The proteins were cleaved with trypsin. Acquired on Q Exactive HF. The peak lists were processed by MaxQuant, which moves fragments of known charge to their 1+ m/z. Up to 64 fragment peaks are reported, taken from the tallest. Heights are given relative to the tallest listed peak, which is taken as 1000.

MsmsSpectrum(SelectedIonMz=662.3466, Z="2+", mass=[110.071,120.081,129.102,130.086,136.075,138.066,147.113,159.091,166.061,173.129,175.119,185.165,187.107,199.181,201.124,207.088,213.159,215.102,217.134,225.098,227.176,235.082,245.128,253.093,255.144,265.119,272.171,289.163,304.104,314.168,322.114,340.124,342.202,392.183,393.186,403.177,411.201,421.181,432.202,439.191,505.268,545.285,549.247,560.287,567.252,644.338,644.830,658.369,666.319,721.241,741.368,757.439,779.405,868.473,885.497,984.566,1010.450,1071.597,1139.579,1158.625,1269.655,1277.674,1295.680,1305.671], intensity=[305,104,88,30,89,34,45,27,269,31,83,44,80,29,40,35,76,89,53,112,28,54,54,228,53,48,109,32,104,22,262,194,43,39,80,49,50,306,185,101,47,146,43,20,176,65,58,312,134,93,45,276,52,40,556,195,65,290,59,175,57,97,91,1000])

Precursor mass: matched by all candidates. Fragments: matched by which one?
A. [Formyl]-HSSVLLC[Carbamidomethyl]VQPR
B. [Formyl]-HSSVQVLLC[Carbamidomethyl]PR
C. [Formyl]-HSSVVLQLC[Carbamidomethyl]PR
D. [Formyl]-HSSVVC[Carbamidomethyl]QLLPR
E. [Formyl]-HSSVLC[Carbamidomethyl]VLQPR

B
Matched b and y ions stand at 10 for A, 17 for B, 13 for C, 10 for D and 10 for E.

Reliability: 90%
Identified fragments:
110.071 immonium H
138.066 a1+
166.061 b1+
175.119 y1+
185.165 internal-VL-CO
187.107 internal-SV
199.181 internal-LL-CO
213.159 internal-VL
225.098 a2+
227.176 internal-LL
235.082 b2-H2O+
253.093 b2+
255.144 y2-NH3+
272.171 y2+
322.114 b3-H2O+
340.124 b3+
411.201 a4+
421.181 b4-H2O+
432.202 y3+
439.191 b4+
545.285 y4+
567.252 b5+
658.369 y5+
666.319 b6+
757.439 y6+
779.405 b7+
868.473 y7-NH3+
885.497 y7+
984.566 y8+
1071.597 y9+
1158.625 y10+